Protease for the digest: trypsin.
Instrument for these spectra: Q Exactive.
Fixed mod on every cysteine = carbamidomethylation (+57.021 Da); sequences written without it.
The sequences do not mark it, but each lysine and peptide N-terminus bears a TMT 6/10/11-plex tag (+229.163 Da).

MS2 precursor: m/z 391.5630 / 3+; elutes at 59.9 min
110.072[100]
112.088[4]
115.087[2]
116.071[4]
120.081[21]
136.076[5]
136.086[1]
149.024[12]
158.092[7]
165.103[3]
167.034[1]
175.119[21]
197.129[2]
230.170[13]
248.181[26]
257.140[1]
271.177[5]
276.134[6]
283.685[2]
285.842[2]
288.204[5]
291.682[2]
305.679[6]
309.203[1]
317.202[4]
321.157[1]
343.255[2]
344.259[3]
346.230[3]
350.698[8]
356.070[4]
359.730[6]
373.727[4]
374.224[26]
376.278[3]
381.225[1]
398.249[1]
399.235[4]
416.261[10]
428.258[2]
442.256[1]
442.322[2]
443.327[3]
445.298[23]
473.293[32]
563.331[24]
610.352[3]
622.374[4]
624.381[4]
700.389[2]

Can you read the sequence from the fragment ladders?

From precursor m/z 391.5630 and charge 3+, the neutral mass comes to 1171.667 Da.

y-ion ladder, read starting at the C-terminus, from H2O plus a proton (19.018):
y1 175.119: +156.101 = R
y2 288.204: +113.085 = L/I
y3 416.261: +128.057 = Q
y4 563.331: +147.070 = F
y5 700.389: +137.058 = H
Remaining mass between the last y ion and MH+: 472.29 = perhaps R + S, after taking off the terminal +229.16 (order unknown)

b series, read from the N-terminus, starting from a proton (1.007):
b1 317.202: +316.195 = S with the terminal +229.16
b2 374.224: +57.022 = G
b3 473.293: +99.069 = V
b4 610.352: +137.059 = H

Match = SGVHFQLR, mass (calc.) = 1171.666 Da. The steps do not tell L from I, so the letters chosen there are not shown by the ladders.

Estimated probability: 99%
Peak identities: 175.12 (y1), 288.20 (y2), 416.26 (y3), 563.33 (y4), 700.39 (y5), 350.70 (y5(2+)), 317.20 (b1), 374.22 (b2), 473.29 (b3), 610.35 (b4), 305.68 (b4(2+)), 158.09 (y1-NH3), 271.18 (y2-NH3), 398.25 (y3-H2O), 399.24 (y3-NH3), 346.23 (a2), 445.30 (a3), 276.13 (int(FQ)), 110.07 (immonium H), 112.09 (immonium R-NH3), 120.08 (immonium F), 230.17 (tag ion)